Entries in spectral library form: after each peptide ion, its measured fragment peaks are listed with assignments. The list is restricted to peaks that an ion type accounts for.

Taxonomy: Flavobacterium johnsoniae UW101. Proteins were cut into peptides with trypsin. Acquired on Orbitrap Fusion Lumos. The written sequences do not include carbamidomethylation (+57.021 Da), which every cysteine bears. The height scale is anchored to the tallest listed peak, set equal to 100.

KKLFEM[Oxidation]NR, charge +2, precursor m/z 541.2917
175.118 47 y1
257.197 27 b2
477.245 27 y7^2
509.294 31 p-CH4SO^2
532.783 55 p-NH3^2
648.309 51 y5-CH4SO
712.306 60 y5
761.392 91 y6-CH4SO
825.392 100 y6
889.483 40 y7-CH4SO
953.483 36 y7
Probability: 0.98

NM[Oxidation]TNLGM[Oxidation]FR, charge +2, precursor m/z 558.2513
175.118 30 y1
198.086 25 b2-CH4SO
245.058 18 b2-NH3
262.085 68 b2
418.709 17 y7-H2O^2
462.245 43 y4-CH4SO
526.244 98 y4
575.329 34 y5-CH4SO
639.326 35 y5
689.373 39 y6-CH4SO
753.370 49 y6
790.419 100 y7-CH4SO
854.417 80 y7
Probability: 0.99

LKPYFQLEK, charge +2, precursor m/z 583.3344
120.080 13 Imm-F
129.102 100 y1-H2O
130.086 2 y1-NH3
136.075 5 Imm-Y
147.112 8 y1
225.159 2 b2-NH3
233.128 6 int(PY-CO)
242.186 12 b2
258.145 2 y2-H2O
261.123 6 int(PY)
276.133 2 int(FQ)
276.156 3 y2
389.240 3 y3
408.190 4 int(PYF)
439.196 2 int(YFQ)
462.745 11 y7^2
499.286 2 y4-H2O
517.297 3 y4
526.793 3 y8^2
536.250 9 int(PYFQ)
647.336 5 y5-NH3
649.333 8 int(PYFQL)
664.367 13 y5
778.378 5 int(PYFQLE)
827.431 10 y6
924.481 76 y7
Probability: 0.99

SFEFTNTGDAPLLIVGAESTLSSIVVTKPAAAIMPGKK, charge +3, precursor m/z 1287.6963
183.149 6 int(PL-CO)
207.113 41 a2
211.144 12 int(PL)
216.098 11 int(TN)
231.113 6 int(FT-H2O)
235.108 41 b2
249.124 12 int(FT)
259.108 5 int(FE-H2O)
277.119 14 int(FE)
283.177 19 int(PGK)
311.172 7 int(PAAA)
317.146 6 int(TNT)
324.229 28 int(PLL)
346.141 7 b3-H2O
364.151 41 b3
414.218 6 int(MPGK)
424.257 7 int(PAAAI)
429.283 73 y4
437.313 17 int(PLLI)
511.220 9 b4
536.382 10 int(PLLIV)
555.296 9 int(PAAAIM)
560.324 24 y5
594.258 9 b5-H2O
612.269 8 b5
673.409 7 y6
744.446 10 y7
809.348 6 b7-H2O
815.483 7 y8
827.359 7 b7
983.573 100 y10
1052.434 8 b10-H2O
1053.424 10 b10-NH3
1111.667 26 y11
1128.636 17 y23^2
1178.171 15 y24^2
1212.715 45 y12
1234.712 11 y25^2
1311.783 37 y13
1396.323 25 y28^2
1410.852 47 y14
1431.843 7 y29^2
1432.345 14 y29^2 isotope
1517.867 9 y31^2
1523.936 12 y15
1610.967 17 y16
1697.997 29 y17
1811.082 10 y18
1912.130 5 y19
1999.160 9 y20
Probability: 0.99